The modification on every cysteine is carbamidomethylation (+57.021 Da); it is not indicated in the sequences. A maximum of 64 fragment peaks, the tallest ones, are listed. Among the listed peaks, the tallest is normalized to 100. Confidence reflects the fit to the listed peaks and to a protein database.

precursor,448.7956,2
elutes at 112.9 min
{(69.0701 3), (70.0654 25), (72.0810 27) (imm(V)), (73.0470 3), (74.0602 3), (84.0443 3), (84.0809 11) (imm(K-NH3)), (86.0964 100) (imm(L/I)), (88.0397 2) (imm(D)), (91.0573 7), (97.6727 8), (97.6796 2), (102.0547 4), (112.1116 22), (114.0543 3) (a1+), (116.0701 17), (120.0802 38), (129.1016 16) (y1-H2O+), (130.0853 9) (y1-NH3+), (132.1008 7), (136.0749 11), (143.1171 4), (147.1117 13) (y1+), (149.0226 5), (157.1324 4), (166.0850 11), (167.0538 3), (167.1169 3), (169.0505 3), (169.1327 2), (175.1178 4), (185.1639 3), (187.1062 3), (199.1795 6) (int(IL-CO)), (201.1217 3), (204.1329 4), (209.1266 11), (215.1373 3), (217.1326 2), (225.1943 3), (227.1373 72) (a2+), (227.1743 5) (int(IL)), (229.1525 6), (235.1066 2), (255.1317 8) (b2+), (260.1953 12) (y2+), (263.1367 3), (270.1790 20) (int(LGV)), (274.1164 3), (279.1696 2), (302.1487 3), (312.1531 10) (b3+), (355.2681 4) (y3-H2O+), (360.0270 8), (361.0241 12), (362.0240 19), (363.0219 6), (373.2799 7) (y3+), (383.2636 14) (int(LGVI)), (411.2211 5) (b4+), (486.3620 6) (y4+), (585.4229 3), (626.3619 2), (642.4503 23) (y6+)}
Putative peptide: [Delta:H(2)C(2)]-DLGVILLK
Estimated confidence: high, 85%
Next best: something unlisted (very low, 15%)
Calculated mass: 895.5743 Da
Mass error: +2.7 ppm
Measured neutral mass: 895.577 Da

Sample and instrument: Proteins were cut into peptides with trypsin. Data were collected with HCD fragmentation on Q Exactive Plus.